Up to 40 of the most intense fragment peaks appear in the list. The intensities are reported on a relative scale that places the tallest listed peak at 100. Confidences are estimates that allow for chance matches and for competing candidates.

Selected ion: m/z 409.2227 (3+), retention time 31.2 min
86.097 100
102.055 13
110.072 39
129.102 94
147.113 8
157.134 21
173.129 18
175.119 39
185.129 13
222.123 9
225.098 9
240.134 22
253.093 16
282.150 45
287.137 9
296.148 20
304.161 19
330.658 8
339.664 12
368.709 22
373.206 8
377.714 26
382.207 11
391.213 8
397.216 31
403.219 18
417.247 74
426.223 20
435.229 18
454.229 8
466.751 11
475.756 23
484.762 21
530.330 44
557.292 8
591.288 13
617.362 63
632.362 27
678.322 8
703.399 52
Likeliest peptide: EKVDHSIIER [confident]
Modified residues: none; Calculated mass: 1224.6463 Da; Explained intensity: 64%; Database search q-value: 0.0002; Organism: Segatella baroniae; Neutral mass: 1224.646 Da
Assignments: immonium L/I at 86.097 | a1 at 102.055 | immonium H at 110.072 | y1 at 175.119 | internal HS at 225.098 | b2-H2O at 240.134 | internal DH at 253.093 | y2-NH3 at 287.137 | b5-H2O++ at 296.148 | y2 at 304.161 | b6-H2O++ at 339.664 | y6-H2O++ at 368.709 | y6++ at 377.714 | p-H2O+++ at 403.219 | y3 at 417.247 | y7-H2O++ at 426.223 | y7++ at 435.229 | b4-H2O at 454.229 | y8-H2O++ at 475.756 | y8++ at 484.762 | y4 at 530.330 | b5-H2O at 591.288 | y5 at 617.362 | b6-H2O at 678.322

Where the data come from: Sample origin: Segatella baroniae B14. Experimental condition: strain: B14; material: cells; medium: M2-B. Proteins were digested with trypsin. Spectra were acquired by HCD fragmentation; the instrument was Q Exactive HF.